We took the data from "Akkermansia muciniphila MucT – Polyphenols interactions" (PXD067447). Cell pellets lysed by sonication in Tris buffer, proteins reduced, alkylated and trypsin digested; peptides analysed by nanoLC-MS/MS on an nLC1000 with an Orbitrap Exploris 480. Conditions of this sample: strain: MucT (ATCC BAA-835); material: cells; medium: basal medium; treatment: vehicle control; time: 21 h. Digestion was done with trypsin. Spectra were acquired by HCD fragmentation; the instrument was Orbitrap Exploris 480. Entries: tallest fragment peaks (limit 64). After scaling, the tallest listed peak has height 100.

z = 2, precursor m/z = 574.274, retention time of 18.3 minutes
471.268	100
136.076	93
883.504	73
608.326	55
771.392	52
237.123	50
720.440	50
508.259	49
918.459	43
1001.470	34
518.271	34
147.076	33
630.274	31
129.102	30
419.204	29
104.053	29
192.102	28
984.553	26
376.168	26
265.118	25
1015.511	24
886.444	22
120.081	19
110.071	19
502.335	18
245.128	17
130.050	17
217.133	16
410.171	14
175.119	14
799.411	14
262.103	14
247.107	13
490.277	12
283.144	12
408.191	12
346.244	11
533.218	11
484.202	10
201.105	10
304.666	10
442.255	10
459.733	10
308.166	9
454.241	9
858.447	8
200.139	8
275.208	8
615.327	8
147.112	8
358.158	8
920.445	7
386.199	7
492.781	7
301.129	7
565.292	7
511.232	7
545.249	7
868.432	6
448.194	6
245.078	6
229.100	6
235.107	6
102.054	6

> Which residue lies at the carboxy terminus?
Glutamine, written Q.

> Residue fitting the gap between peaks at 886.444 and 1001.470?
They sit 115.026 apart, and that matches aspartate (D) (residue mass 115.027).

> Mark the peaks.
147.08,y1
262.10,y2
533.22,y5
630.27,y6
419.20,b3
518.27,b4
615.33,b5
308.17,b5++
799.41,b7
886.44,b8
1001.47,b9
130.05,y1-NH3
245.08,y2-NH3
868.43,b8-H2O
235.11,a2
490.28,a4
858.45,a8
484.20,PPSSD internal
120.08,imm. F

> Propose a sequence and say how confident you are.
DFRVPPSSDQ
Match confidence: 99%
Apparently also in the isolation window: MPFYHPAQR, 2+, precursor 573.78. Ions: y1 175.12, b2 229.10, b3 376.17, y4 471.27, y5 608.33, y6 771.39, y7 918.46, y8 1015.51